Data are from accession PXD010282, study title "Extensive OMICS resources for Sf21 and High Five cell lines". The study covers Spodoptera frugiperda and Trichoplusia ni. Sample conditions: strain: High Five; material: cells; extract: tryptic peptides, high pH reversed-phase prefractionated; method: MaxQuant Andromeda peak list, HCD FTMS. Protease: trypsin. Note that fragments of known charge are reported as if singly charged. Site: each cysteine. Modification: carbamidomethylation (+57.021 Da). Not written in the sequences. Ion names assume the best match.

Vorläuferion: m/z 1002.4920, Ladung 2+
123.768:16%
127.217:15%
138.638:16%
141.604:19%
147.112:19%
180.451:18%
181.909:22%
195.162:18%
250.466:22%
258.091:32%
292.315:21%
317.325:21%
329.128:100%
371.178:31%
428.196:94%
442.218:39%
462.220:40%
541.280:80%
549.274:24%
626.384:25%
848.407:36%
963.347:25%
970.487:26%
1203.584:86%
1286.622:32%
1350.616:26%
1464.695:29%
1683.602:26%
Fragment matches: y1 147.11; y4 462.22; y8 848.41; y12 1203.58; y13 1350.62; b3 371.18; b4 442.22; b5 541.28; y13-CH4SO 1286.62; int PCA 329.13; int PCAV 428.20
First choice: IPCAVLM[Oxidation]GANIASEVADEK (confidence 0.90)
Molecular formula: C84H142N22O30S2
Mass error: -0.5 ppm
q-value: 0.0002
Measured neutral mass: 2002.969 Da